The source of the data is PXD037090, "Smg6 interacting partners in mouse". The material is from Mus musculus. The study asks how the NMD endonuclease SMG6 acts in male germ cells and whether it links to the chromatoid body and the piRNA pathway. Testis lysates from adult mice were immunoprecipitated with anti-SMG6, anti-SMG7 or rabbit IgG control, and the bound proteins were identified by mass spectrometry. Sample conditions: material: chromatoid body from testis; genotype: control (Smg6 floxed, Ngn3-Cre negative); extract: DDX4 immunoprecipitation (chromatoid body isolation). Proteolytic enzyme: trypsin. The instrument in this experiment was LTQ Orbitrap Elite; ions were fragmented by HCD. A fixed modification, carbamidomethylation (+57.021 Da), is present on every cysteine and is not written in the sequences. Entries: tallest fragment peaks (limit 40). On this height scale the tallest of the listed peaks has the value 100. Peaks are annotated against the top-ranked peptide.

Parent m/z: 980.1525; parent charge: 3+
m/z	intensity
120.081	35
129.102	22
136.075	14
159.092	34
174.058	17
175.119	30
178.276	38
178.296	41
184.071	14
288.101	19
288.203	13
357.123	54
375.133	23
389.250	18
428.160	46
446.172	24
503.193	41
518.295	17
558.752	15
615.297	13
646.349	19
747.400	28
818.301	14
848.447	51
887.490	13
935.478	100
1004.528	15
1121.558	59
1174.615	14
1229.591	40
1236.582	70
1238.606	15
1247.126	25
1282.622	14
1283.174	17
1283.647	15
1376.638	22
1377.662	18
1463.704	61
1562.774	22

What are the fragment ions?
F immonium 120.081
W immonium 159.092
b1 174.058
y1 175.119
b2 288.101
y2 288.203
b3-H2O 357.123
b3 375.133
y3 389.250
b4-H2O 428.160
b4 446.172
b5 503.193
y4 518.295
b11²⁺ 558.752
b12²⁺ 615.297
y5 646.349
y6 747.400
b8 818.301
y7 848.447
y8 935.478
y18²⁺ 1004.528
y9 1121.558
b12 1229.591
y10 1236.582
y23-NH3²⁺ 1238.606
y23²⁺ 1247.126
b13 1376.638
y13 1463.704
y14 1562.774

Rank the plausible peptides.
(ac)-MNSAGADEIGKLFVGGLDWSTTQETLR (high)

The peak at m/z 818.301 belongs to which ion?
m/z 818.301: b8, the first 8 residues (MNSAGADE), charge 1+.

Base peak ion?
m/z 935.478 represents y8, namely the last 8 residues (STTQETLR), charge 1+.